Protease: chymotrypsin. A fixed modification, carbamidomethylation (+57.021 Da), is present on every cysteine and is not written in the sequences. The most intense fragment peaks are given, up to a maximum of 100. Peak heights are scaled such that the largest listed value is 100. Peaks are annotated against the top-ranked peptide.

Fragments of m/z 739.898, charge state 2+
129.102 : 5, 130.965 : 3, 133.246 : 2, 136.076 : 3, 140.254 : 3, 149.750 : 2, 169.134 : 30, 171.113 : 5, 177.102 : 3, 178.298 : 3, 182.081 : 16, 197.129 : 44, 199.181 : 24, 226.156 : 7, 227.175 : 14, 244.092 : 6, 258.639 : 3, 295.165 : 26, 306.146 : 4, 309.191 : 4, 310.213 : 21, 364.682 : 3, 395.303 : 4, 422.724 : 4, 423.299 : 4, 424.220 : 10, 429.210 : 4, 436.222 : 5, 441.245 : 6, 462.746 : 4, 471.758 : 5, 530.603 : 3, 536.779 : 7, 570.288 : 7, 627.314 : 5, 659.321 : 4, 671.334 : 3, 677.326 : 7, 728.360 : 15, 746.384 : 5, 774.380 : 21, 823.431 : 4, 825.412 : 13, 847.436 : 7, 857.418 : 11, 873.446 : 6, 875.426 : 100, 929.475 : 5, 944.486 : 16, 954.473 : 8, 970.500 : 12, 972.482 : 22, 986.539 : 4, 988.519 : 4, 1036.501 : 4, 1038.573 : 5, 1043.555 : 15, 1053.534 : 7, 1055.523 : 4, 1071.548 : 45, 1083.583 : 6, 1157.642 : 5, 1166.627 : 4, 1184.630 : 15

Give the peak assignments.
y1 at 182.081, y2 at 295.165, b4 at 441.245, b5 at 570.288, b6 at 671.334, b7 at 728.360, b7^2+ at 364.682, b8 at 875.426, b9 at 972.482, b10 at 1071.548, b11 at 1184.630, b3-H2O at 309.191, b4-NH3 at 424.220, b8-H2O at 857.418, b8-H2O^2+ at 429.210, b9-H2O at 954.473, b10-H2O at 1053.534, b11-H2O at 1166.627, a2 at 171.113, a8 at 847.436, a9 at 944.486, a10 at 1043.555, internal-PV-CO at 169.134, internal-PV at 197.129, internal-IL-CO at 199.181, internal-PK at 226.156, internal-IL at 227.175, internal-NE at 244.092, internal-TGF at 306.146, internal-PVI at 310.213, internal-PVIL at 423.299, internal-PKNETG at 627.314, imm. Y at 136.076

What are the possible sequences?
1. TPKNETGFPVILY | high, 99%

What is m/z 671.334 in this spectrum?
Assignment for m/z 671.334: b6, i.e. the first 6 residues (TPKNET), charge 1+.